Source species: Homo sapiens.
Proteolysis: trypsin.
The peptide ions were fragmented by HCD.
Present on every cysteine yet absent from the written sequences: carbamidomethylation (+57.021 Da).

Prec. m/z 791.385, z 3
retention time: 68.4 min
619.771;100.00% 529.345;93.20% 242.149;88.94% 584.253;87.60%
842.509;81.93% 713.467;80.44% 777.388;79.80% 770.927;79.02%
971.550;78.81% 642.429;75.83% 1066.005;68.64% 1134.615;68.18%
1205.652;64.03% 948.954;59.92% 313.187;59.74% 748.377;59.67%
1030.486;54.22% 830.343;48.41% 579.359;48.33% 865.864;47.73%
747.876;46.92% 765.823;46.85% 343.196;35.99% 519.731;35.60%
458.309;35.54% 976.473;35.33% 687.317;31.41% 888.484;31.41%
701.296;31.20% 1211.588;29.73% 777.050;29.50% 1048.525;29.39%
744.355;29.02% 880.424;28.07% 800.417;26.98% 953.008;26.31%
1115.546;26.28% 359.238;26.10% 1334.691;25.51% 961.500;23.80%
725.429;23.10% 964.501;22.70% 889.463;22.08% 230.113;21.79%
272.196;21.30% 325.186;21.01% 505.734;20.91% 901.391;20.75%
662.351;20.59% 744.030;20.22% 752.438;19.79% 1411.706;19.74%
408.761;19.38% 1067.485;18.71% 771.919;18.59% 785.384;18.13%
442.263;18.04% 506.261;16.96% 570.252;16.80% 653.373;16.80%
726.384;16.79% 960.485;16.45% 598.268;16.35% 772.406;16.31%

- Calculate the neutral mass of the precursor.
  Computed: 2371.133 Da. Method: (m/z − 1.00728) × 3.

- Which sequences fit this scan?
  [Carbamyl]-VVAYHCQHEAYEEALAVLAR
Confidence: 0.99

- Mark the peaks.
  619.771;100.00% [b10++] 529.345;93.20% [y5] 242.149;88.94% [b2] 584.253;87.60% [b9++]
842.509;81.93% [y8] 713.467;80.44% [y7] 777.388;79.80% [unassigned] 770.927;79.02% [unassigned]
971.550;78.81% [y9] 642.429;75.83% [y6] 1066.005;68.64% [y18++] 1134.615;68.18% [y10]
1205.652;64.03% [y11] 948.954;59.92% [y16++] 313.187;59.74% [b3] 748.377;59.67% [unassigned]
1030.486;54.22% [y17++] 830.343;48.41% [b13++] 579.359;48.33% [unassigned] 865.864;47.73% [b14++]
747.876;46.92% [unassigned] 765.823;46.85% [b12++] 343.196;35.99% [unassigned] 519.731;35.60% [b8++]
458.309;35.54% [y4] 976.473;35.33% [unassigned] 687.317;31.41% [unassigned] 888.484;31.41% [unassigned]
701.296;31.20% [b11++] 1211.588;29.73% [unassigned] 777.050;29.50% [unassigned] 1048.525;29.39% [unassigned]
744.355;29.02% [unassigned] 880.424;28.07% [y15++] 800.417;26.98% [unassigned] 953.008;26.31% [unassigned]
1115.546;26.28% [y19++] 359.238;26.10% [y3] 1334.691;25.51% [y12] 961.500;23.80% [unassigned]
725.429;23.10% [unassigned] 964.501;22.70% [unassigned] 889.463;22.08% [unassigned] 230.113;21.79% [unassigned]
272.196;21.30% [unassigned] 325.186;21.01% [unassigned] 505.734;20.91% [unassigned] 901.391;20.75% [b7]
662.351;20.59% [unassigned] 744.030;20.22% [y19+++] 752.438;19.79% [unassigned] 1411.706;19.74% [unassigned]
408.761;19.38% [unassigned] 1067.485;18.71% [unassigned] 771.919;18.59% [unassigned] 785.384;18.13% [precursor-H2O+++]
442.263;18.04% [unassigned] 506.261;16.96% [unassigned] 570.252;16.80% [unassigned] 653.373;16.80% [unassigned]
726.384;16.79% [unassigned] 960.485;16.45% [unassigned] 598.268;16.35% [unassigned] 772.406;16.31% [unassigned]